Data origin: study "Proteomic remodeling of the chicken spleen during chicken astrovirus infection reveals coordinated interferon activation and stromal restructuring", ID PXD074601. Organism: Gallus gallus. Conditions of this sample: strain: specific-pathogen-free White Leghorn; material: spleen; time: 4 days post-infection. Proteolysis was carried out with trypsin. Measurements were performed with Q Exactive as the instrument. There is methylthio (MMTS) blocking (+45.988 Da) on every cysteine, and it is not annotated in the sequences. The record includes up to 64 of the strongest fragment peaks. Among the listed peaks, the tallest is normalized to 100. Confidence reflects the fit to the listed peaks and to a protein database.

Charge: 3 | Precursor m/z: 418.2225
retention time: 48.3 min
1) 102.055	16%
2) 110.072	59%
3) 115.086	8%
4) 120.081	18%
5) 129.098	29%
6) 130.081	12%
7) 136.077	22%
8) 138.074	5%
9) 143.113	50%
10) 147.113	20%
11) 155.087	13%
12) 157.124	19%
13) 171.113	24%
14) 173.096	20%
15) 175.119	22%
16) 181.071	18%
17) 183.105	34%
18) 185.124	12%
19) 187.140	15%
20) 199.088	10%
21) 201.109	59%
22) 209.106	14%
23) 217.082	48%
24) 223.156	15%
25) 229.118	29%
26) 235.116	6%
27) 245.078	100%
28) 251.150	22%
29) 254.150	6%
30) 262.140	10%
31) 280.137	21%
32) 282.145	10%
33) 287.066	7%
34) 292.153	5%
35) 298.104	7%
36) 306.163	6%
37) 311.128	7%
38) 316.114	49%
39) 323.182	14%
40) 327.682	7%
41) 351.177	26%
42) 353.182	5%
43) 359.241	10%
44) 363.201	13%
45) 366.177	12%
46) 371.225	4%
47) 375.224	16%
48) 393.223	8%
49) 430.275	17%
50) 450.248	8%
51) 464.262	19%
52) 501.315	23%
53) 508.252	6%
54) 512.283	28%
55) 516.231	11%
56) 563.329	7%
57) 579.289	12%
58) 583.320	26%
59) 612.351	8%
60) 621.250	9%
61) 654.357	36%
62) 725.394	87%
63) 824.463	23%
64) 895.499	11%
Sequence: LDEAVAAAHLDK
Reliability: secure
Mods: none
Theoretical neutral mass: 1251.6459 Da
Explained intensity: 37%
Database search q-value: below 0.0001
Measured neutral mass: 1251.646 Da
Order not shown by the fragments: L1-D2
Annotated peaks:
ion	m/z
y7	725.394
Imm-H	110.072
internal DEA	316.114
y6	654.357
b2	229.118
y4	512.283
y5	583.320
internal AAAH	351.177
y8	824.463
y1	147.113
Imm-E	102.055
y3	375.224
y7²⁺	363.201
internal HLD	366.177
y9	895.499
y2	262.140
internal AAHL	393.223
internal DEA-H2O	298.104
y6²⁺	327.682